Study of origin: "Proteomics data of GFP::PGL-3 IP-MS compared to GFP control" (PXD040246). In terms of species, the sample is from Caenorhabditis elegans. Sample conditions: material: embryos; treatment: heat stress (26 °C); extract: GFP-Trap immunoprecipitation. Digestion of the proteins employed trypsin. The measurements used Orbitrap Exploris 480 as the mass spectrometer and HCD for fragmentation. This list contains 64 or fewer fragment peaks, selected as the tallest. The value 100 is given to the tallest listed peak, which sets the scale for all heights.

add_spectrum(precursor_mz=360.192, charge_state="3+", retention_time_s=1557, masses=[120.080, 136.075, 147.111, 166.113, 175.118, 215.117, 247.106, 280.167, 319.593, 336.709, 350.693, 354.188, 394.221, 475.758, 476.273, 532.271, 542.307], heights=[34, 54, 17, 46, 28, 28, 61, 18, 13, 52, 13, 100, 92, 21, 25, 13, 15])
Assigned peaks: 136.075 imm Y; 166.113 y(2)^2+; 175.118 y(1); 280.167 y(4)^2+; 336.709 y(5)^2+; 354.188 precursor-H2O^3+; 394.221 y(6)^2+; 475.758 y(7)^2+; 542.307 y(4)-NH3
Candidate sequences:
1. QYDLLDRR, probability 0.99
Modifications: none
Molecular formula: C46H75N15O15
Calculated mass: 1077.5567 Da
Explained intensity: 67%
Bond coverage: 6 of 7
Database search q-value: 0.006
Protein: Inositol hexakisphosphate and diphosphoinositol-pentakisphosphate kinase (F46F11.1, P91309)
Position in protein: 103-110
Species: Caenorhabditis elegans
Neutral mass: 1077.554 Da
Residues whose order the peaks leave open: L5-D6